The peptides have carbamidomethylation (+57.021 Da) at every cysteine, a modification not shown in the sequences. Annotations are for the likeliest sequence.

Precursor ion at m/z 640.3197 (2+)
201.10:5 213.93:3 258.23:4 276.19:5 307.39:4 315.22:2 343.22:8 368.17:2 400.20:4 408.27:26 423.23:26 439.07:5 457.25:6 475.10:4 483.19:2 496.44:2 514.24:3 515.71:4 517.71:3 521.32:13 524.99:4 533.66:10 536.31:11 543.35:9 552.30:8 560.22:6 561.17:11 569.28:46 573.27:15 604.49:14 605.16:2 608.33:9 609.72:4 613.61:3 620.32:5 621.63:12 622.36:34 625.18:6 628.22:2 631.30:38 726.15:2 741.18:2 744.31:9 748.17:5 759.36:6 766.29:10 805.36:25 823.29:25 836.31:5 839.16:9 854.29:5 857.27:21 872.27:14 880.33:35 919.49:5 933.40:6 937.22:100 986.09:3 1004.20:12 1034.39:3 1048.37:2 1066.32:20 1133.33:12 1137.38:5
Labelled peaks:
631.30	parent-H2O++
408.27	y3
805.36	y7
872.27	b9
521.32	y4
1133.33	b11
561.17	y10++
759.36	b8
457.25	b5-H2O
933.40	y8
620.32	y5
854.29	b9-H2O
475.10	b5
517.71	y9++
1034.39	y9
514.24	b6-H2O
741.18	b8-H2O
Putative IDs:
  ASSTQGQVITCK 99%
Modifications: only the fixed ones; Chemical formula: C51H90N16O20S; Calculated monoisotopic mass: 1278.6238 Da; Precursor error: +0.8 ppm; Intensity explained: 25%; Bonds covered: 8 of 11; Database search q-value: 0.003; From protein: Alcohol dehydrogenase class-3 (Os02g0815500, Q0DWH1); Protein positions: 2-13; Organism: Oryza sativa; Observed mass: 1278.625 Da

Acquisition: Sample source (organism): Oryza sativa. The sample: material: undifferentiated cultured cells; extract: tryptic digest; fraction: SCX fraction 1. Digestion of the proteins employed trypsin. The instrument was LTQ Orbitrap. Fragment m/z values are accurate only to about 0.5.